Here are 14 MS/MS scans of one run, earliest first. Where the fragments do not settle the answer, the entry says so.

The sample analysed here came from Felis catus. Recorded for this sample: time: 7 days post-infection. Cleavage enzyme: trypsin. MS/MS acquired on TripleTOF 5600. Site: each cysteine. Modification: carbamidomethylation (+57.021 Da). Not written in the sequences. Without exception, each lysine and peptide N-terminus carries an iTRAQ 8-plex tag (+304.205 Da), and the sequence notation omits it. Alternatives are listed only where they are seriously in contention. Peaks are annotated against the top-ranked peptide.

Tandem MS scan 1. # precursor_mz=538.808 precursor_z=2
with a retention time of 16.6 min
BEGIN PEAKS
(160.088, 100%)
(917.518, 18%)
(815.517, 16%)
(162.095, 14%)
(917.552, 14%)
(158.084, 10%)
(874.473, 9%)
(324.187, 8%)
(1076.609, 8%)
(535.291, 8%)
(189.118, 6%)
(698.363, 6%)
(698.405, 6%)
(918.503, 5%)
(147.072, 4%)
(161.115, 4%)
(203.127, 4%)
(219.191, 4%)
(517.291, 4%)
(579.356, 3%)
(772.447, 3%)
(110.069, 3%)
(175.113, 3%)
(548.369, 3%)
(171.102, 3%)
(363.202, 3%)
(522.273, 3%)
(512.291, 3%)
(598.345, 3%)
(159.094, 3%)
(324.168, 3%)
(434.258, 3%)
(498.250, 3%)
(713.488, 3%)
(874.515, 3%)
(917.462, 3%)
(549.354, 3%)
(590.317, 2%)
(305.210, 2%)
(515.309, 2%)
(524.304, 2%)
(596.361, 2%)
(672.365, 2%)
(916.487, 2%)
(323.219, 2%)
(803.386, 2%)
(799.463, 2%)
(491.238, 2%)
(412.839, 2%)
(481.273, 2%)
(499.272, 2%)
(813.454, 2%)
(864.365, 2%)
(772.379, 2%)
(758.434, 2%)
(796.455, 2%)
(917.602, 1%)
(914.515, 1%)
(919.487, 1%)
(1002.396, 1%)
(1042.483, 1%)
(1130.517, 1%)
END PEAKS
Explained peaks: none
Suggested sequence: none found

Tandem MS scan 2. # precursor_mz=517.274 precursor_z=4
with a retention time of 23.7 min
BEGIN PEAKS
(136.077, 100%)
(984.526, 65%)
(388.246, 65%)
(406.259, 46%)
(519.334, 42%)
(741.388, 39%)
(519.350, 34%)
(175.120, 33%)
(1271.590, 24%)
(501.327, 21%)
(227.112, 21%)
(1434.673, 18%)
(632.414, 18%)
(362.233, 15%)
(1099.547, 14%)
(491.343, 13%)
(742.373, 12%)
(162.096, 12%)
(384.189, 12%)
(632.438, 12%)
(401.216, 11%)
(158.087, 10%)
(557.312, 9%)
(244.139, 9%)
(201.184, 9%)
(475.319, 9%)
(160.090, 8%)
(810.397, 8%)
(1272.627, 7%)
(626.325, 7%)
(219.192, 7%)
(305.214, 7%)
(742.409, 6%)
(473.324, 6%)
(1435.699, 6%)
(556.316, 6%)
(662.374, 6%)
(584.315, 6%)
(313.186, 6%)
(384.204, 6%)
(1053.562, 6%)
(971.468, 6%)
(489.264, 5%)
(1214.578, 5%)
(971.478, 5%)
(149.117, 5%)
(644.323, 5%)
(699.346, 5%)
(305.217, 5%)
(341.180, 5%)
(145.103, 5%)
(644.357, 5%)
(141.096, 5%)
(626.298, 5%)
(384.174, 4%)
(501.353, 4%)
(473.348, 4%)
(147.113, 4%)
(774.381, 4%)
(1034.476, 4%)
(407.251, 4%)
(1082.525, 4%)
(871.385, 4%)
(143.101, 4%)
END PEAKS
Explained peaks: none
Suggested sequence: no reliable match

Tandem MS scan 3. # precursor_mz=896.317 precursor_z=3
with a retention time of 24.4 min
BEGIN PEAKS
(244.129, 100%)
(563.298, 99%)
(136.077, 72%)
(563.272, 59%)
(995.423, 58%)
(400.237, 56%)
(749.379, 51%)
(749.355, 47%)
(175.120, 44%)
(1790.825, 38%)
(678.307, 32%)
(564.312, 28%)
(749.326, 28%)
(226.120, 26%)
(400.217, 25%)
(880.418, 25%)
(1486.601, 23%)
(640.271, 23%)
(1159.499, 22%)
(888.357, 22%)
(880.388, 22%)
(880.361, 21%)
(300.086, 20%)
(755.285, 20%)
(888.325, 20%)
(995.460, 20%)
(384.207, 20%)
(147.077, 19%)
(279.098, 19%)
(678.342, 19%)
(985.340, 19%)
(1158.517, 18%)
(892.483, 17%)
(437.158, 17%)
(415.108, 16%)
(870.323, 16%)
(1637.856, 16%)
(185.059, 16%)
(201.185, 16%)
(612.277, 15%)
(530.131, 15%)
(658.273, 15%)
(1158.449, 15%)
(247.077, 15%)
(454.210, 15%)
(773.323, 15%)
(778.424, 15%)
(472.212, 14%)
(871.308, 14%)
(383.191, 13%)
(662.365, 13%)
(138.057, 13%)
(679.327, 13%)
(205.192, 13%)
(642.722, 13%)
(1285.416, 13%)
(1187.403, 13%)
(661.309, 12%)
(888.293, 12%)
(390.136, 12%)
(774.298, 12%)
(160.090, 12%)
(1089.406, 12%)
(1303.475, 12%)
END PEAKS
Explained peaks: none
Suggested sequence: no peptide assigned

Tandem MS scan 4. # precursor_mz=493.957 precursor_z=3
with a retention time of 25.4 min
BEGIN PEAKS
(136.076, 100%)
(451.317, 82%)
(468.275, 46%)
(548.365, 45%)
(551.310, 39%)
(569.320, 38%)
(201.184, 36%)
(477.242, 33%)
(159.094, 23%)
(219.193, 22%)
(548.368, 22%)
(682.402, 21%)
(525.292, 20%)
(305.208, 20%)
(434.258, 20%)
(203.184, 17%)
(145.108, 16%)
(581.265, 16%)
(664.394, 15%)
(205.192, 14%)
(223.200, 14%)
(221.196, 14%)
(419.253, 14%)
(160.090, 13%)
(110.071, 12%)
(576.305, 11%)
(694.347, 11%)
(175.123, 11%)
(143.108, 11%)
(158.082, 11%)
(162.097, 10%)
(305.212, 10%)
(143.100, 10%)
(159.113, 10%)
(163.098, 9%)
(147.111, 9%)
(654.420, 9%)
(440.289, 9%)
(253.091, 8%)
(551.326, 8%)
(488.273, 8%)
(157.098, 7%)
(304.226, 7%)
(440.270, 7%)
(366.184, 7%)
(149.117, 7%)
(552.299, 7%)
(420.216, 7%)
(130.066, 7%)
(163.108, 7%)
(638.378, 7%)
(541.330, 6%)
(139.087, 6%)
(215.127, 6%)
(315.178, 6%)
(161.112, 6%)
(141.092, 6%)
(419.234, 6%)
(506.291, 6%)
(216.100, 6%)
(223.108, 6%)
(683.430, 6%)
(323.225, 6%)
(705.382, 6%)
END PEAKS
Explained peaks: 451.317: y1 +K, 548.368: y2 +P, 468.275: b1 +Y, 569.320: b2 +T, 682.402: b3 +I, 551.310: b2-H2O, 664.394: b3-H2O, 541.330: a2, 654.420: a3, 136.076: imm Y, 305.212: whole tag
Suggested sequence: YTIYSPK (50%); else anything else (50%)

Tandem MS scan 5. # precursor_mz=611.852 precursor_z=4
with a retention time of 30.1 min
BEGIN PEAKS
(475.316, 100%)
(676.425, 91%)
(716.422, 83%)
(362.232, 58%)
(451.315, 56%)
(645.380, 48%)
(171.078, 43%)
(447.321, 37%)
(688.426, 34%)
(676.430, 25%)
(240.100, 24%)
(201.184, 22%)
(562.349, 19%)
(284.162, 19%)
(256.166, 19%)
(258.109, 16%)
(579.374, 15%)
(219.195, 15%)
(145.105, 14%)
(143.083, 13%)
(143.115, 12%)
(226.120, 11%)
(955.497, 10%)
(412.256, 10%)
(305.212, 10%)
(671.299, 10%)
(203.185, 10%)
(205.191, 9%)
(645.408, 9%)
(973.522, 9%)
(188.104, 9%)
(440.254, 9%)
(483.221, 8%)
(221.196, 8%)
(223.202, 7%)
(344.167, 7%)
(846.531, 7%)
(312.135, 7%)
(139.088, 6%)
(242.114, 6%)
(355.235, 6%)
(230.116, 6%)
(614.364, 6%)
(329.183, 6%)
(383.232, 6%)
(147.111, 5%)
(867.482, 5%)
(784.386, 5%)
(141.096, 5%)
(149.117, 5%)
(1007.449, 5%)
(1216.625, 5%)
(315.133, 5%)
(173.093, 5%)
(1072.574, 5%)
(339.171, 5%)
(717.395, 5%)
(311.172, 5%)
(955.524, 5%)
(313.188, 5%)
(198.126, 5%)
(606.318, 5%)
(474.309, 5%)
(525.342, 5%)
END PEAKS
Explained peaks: none
Suggested sequence: no peptide assigned

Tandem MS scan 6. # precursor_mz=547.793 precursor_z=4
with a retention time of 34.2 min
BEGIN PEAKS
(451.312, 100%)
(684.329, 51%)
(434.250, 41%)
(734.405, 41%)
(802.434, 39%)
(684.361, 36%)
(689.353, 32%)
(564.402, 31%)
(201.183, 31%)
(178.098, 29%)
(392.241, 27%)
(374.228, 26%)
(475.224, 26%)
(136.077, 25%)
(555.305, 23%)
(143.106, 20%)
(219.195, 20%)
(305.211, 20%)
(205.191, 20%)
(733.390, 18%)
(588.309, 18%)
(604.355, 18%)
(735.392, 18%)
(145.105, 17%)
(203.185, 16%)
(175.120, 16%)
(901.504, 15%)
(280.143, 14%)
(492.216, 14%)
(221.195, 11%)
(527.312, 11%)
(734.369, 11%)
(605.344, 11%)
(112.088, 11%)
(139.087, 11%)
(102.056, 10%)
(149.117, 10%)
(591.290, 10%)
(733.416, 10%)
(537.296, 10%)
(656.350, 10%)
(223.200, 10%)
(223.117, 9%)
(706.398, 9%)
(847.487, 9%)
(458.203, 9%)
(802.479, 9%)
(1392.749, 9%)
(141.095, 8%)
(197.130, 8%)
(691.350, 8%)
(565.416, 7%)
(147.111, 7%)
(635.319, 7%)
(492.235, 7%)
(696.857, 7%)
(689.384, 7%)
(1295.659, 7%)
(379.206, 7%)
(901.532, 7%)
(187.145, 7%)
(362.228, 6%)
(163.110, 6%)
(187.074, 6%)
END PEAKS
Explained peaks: none
Suggested sequence: not identified

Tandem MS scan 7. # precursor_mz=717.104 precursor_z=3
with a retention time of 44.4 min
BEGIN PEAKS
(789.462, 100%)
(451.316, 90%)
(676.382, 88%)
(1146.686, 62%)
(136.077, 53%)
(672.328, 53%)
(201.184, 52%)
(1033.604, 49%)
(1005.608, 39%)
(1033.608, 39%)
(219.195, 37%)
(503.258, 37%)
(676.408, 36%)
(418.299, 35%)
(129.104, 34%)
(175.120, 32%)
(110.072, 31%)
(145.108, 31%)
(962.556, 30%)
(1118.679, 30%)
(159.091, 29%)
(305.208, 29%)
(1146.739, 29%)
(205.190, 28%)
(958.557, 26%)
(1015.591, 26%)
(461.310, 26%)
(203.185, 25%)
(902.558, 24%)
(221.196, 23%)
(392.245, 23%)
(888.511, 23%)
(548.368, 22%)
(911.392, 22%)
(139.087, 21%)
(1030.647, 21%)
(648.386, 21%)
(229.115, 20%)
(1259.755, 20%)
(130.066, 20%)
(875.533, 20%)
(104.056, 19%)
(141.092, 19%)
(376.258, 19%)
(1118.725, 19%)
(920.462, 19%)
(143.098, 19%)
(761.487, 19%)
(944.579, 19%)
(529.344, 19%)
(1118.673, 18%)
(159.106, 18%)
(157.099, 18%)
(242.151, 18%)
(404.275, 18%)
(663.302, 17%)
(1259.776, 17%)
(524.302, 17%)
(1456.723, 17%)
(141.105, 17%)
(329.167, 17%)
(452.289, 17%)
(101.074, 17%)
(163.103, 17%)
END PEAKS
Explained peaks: 451.316: y1 +K, 392.245: b1 +S, 676.382: b4 +IGN, 789.462: b5 +L, 902.558: b6 +I
Suggested sequence: SIGNLIQLQTLNVK (35%); else anything else (65%)

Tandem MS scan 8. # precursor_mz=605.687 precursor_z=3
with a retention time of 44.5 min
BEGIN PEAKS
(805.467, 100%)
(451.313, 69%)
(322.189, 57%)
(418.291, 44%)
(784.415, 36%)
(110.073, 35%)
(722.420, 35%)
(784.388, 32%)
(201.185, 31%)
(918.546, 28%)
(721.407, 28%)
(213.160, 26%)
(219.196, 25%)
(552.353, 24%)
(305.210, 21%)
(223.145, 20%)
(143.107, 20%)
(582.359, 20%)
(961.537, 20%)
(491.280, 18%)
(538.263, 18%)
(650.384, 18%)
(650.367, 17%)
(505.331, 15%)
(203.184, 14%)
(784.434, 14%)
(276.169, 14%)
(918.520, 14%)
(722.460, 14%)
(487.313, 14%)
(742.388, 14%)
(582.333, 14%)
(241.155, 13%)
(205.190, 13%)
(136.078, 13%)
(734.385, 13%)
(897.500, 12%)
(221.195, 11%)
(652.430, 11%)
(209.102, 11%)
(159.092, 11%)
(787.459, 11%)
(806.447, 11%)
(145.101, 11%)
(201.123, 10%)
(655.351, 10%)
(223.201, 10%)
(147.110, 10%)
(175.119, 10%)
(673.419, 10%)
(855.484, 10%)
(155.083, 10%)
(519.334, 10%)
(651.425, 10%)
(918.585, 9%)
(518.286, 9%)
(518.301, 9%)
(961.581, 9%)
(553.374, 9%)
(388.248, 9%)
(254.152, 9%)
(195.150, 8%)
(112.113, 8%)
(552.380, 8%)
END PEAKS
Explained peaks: 451.313: y1 +K, 582.359: y2 +M, 784.415: y4 +SD, 897.500: y5 +I, 418.291: b1 +I, 505.331: b2 +S, 805.467: b5 +VSN, 918.546: b6 +I, 487.313: b2-H2O, 673.419: b4-H2O, 787.459: b5-H2O, 305.210: whole tag
Suggested sequence: ISVSNIISDMK (90%)
Formula: C65[13C]14H139N19[15N]2O24S
Monoisotopic mass: 1814.0433 Da
Bond coverage: 7 of 10
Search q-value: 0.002
Residues the ladder does not order: V3-N5, S8-D9

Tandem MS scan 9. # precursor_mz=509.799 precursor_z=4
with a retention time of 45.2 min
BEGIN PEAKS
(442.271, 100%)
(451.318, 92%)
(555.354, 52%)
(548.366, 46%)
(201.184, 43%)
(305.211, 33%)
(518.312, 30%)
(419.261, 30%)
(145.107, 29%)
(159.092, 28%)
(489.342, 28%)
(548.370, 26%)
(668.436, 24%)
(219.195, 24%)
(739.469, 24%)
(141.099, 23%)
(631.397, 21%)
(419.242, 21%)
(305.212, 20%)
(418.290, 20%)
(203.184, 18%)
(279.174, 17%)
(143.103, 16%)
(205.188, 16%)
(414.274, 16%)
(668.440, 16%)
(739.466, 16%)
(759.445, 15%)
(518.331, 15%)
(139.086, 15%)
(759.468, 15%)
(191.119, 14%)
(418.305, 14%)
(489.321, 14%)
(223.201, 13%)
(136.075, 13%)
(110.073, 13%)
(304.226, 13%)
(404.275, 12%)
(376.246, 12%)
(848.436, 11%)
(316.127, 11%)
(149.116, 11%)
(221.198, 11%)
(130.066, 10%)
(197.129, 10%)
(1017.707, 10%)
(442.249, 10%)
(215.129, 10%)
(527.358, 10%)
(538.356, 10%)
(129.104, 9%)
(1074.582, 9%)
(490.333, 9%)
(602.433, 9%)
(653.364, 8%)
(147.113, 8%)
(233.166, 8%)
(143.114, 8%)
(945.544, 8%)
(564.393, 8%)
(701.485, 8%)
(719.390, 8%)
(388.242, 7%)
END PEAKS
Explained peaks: 451.318: y1 +K, 548.370: y2 +P, 419.261: b1 +N, 518.331: b2 +V, 631.397: b3 +L, 759.468: b4 +Q, 945.544: b5 +W, 1074.582: b6 +E, 490.333: a2, 159.092: imm W, 305.212: whole tag
Suggested sequence: NVLQWEVPAFPK (85%); else anything else (15%)
Formula: C83[13C]14H150N22[15N]2O23
Monoisotopic mass: 2035.1716 Da
Bond coverage: 8 of 11
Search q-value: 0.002
Residues the ladder does not order: V7-F10

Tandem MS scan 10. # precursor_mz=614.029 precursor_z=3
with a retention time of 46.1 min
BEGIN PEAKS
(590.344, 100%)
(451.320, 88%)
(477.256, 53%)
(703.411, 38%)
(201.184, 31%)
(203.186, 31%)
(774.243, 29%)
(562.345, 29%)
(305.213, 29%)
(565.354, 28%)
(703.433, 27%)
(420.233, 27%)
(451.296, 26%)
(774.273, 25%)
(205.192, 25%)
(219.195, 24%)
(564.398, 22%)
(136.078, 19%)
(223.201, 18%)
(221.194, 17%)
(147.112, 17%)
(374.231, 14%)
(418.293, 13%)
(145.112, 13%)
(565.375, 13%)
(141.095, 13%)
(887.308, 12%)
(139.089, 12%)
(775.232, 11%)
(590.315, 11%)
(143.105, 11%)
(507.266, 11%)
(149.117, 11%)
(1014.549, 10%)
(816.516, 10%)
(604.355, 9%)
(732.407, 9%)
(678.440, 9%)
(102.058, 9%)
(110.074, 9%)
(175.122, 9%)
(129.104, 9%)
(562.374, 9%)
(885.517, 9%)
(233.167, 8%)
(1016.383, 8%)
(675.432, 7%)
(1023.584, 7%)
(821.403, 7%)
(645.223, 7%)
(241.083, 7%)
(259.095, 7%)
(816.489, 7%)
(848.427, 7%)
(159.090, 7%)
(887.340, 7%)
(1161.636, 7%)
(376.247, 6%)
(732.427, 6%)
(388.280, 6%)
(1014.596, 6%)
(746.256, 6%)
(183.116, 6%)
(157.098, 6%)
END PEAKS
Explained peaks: none
Suggested sequence: none found

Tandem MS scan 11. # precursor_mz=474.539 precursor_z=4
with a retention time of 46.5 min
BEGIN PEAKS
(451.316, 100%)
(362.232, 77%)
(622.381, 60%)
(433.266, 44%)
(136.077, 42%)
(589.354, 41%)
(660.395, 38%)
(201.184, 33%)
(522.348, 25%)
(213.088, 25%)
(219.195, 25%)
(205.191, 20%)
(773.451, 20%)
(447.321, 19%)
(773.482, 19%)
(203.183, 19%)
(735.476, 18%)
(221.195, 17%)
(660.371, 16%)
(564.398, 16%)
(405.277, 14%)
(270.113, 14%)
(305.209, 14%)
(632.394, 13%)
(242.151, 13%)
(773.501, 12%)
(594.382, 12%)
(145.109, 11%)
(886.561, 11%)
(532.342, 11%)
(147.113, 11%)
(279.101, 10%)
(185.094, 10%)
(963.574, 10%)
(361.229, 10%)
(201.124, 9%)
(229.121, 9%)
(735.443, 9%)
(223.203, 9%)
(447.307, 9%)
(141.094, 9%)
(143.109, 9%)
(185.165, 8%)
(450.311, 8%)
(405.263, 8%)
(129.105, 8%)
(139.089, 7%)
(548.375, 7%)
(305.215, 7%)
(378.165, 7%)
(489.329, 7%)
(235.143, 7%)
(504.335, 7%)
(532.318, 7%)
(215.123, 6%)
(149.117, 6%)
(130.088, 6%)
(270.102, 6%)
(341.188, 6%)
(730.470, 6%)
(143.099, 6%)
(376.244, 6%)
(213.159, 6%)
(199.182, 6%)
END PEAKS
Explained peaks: 451.316: y1 +K, 548.375: y2 +P, 433.266: b1 +Q, 660.395: b3 +NI, 773.482: b4 +L, 886.561: b5 +I, 405.277: a1, 632.394: a3, 136.077: imm Y, 305.209: whole tag
Suggested sequence: QNILINIAYPK (50%); else anything else (50%)

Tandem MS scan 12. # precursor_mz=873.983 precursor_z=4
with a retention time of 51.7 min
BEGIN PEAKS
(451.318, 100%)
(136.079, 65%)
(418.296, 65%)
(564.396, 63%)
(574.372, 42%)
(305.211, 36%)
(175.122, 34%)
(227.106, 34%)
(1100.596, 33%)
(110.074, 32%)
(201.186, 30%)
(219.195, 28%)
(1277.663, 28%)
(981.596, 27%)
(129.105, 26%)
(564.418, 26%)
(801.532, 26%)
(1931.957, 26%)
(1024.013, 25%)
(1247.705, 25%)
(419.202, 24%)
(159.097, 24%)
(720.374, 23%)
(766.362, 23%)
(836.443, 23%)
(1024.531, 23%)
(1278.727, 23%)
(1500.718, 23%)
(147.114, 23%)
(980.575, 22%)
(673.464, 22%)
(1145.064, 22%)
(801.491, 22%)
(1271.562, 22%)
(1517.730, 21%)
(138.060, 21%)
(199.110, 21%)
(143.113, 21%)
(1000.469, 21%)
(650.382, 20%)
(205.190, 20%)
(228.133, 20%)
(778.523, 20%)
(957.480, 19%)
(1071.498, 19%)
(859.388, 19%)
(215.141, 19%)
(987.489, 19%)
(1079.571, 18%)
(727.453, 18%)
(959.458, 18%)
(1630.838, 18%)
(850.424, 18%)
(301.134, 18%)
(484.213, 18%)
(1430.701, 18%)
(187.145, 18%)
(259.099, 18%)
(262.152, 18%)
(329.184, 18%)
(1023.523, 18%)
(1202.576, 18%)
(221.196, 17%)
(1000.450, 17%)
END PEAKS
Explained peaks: 451.318: y1 +K, 564.396: y2 +L, 778.523: y4 +TI, 418.296: b1 +L, 650.382: b3 +TM, 836.443: b5 +AD, 1430.701: b10, 1517.730: b11 +S, 1630.838: b12 +I, 1931.957: b15 +STL, 1023.523: b16^2+ +N, 1500.718: b11-NH3, 850.424: b13-H2O^2+, 957.480: b15-H2O^2+, 110.074: imm H, 305.211: whole tag
Suggested sequence: LTMADELTNHSISTLNLELINSTILK (90%)
Formula: C139[13C]14H262N38[15N]2O49S
Monoisotopic mass: 3491.9370 Da
Bond coverage: 11 of 25
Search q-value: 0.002
Residues the ladder does not order: T2-M3, A4-D5, E6-H10, S13-L15, L17-S22, T23-I24

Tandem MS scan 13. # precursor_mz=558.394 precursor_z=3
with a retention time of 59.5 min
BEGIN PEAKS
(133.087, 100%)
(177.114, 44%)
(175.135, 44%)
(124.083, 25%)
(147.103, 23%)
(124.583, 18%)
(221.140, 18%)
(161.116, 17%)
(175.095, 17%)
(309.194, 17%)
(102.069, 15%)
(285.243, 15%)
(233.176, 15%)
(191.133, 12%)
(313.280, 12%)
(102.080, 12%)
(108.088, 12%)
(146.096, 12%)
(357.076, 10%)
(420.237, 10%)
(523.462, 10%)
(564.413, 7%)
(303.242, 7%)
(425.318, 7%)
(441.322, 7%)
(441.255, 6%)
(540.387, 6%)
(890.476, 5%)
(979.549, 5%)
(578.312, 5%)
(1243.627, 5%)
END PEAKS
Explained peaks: none
Suggested sequence: unassigned

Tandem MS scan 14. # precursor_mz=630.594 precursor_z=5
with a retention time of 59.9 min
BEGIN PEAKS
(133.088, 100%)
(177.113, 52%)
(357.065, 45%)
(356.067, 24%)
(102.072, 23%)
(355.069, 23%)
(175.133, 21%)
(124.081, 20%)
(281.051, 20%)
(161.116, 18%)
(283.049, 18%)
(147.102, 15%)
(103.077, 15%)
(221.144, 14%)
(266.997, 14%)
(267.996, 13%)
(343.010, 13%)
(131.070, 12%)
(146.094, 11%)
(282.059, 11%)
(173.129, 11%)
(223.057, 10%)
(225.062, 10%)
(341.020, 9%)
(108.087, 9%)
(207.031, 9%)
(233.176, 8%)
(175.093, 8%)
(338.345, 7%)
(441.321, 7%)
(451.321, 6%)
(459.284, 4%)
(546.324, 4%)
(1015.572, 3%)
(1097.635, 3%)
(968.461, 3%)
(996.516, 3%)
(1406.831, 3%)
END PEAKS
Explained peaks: none
Suggested sequence: no confident match